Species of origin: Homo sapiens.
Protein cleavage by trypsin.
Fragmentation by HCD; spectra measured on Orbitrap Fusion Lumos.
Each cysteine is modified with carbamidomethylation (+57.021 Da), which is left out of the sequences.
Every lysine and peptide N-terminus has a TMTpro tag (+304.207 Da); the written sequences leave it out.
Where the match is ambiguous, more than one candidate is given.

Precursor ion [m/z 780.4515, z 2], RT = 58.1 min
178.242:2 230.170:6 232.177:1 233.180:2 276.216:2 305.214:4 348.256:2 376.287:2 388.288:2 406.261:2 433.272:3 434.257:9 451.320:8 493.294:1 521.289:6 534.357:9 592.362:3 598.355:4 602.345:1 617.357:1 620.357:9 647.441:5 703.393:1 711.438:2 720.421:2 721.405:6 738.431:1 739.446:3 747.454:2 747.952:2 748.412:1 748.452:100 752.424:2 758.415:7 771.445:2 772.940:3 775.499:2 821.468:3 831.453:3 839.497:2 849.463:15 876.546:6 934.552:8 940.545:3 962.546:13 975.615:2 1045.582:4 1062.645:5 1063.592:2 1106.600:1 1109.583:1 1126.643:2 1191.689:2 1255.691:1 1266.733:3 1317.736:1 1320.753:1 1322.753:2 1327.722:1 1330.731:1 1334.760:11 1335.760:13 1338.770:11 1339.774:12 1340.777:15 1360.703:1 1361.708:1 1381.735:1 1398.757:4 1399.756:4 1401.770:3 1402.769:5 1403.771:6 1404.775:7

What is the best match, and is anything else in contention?
#1 ESVTQIM[Oxidation]K, probability 99%

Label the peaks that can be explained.
- 451.320: y1
- 598.355: y2
- 711.438: y3
- 839.497: y4
- 940.545: y5
- 1126.643: y7
- 434.257: b1
- 521.289: b2
- 620.357: b3
- 721.405: b4
- 849.463: b5
- 962.546: b6
- 1109.583: b7
- 534.357: y2-CH4SO
- 647.441: y3-CH4SO
- 775.499: y4-CH4SO
- 876.546: y5-CH4SO
- 975.615: y6-CH4SO
- 1062.645: y7-CH4SO
- 602.345: b3-H2O
- 703.393: b4-H2O
- 831.453: b5-H2O
- 1045.582: b7-CH4SO
- 406.261: a1
- 493.294: a2
- 592.362: a3
- 821.468: a5
- 934.552: a6
- 748.452: p-CH4SO++
- 771.445: p-H2O++
- 305.214: intact tag

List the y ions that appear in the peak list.
y1, y2, y3, y4, y5 and y7.

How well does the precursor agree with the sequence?
Theoretical m/z 780.4516; mass error -0.1 ppm.